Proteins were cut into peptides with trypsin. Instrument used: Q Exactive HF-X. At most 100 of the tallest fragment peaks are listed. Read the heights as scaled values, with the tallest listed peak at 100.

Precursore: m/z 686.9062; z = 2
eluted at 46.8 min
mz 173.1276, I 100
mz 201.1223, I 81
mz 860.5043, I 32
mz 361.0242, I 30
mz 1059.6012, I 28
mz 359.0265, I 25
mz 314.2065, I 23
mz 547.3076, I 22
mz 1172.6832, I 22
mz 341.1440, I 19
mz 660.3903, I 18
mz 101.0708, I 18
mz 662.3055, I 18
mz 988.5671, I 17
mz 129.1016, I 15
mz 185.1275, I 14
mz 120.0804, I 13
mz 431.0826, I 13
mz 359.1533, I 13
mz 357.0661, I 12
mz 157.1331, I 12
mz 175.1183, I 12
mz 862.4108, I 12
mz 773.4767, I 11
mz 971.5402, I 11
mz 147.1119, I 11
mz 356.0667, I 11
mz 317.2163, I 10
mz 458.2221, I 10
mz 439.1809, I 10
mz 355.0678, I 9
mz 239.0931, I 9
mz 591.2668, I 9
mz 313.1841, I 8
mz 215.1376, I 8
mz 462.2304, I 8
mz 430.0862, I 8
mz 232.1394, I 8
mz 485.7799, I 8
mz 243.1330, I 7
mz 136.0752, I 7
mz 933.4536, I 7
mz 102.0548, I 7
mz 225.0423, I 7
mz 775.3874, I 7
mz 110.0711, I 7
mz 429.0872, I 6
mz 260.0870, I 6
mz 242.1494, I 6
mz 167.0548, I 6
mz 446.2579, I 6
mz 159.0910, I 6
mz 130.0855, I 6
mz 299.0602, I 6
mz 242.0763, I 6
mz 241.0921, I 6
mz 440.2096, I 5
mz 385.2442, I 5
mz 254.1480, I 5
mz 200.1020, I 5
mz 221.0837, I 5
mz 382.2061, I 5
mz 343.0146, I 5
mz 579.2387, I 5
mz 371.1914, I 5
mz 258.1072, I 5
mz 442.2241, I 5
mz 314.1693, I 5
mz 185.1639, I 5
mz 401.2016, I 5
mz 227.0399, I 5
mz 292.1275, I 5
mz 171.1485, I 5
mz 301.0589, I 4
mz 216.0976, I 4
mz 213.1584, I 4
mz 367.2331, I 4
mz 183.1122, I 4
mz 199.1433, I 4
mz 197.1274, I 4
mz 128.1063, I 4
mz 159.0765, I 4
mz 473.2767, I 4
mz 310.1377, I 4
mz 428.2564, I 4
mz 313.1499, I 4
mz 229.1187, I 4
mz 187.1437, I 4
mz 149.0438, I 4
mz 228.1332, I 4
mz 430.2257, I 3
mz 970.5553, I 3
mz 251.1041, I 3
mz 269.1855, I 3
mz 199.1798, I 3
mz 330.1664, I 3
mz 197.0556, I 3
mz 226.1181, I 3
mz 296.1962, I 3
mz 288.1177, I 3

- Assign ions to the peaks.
  147.1119: y1+, 317.2163: y3+, 446.2579: y4+, 547.3076: y5+, 660.3903: y6+, 773.4767: y7+, 860.5043: y8+, 988.5671: y9+, 1059.6012: y10+, 1172.6832: y11+, 201.1223: b2+, 314.2065: b3+, 385.2442: b4+, 129.1016: y1-H2O+, 130.0855: y1-NH3+, 970.5553: y9-H2O+, 971.5402: y9-NH3+, 485.7799: y9-H2O++, 183.1122: b2-H2O+, 296.1962: b3-H2O+, 367.2331: b4-H2O+, 173.1276: a2+, 157.1331: int(LA-CO), 185.1275: int(LA), 185.1639: int(VL-CO), 187.1437: int(IT-CO), 197.1274: int(IT-H2O), 200.1020: int(AQ), 213.1584: int(VL), 215.1376: int(IT), 216.0976: int(QS), 288.1177: int(TEG), 313.1841: int(LAQ), 401.2016: int(ITEG), 101.0708: Q immonium, 102.0548: E immonium

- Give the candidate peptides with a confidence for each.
  TVLAQSIITEGLK
Confidence: 99%

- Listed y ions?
  y1, y3, y4, y5, y6, y7, y8, y9, y10 and y11.

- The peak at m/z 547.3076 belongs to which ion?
  Peak m/z 547.3076 -> y5+: the last 5 residues (TEGLK), charge 1+.

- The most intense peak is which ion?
  Peak m/z 173.1276 -> a2+: the first 2 residues (TV), charge 1+, minus CO.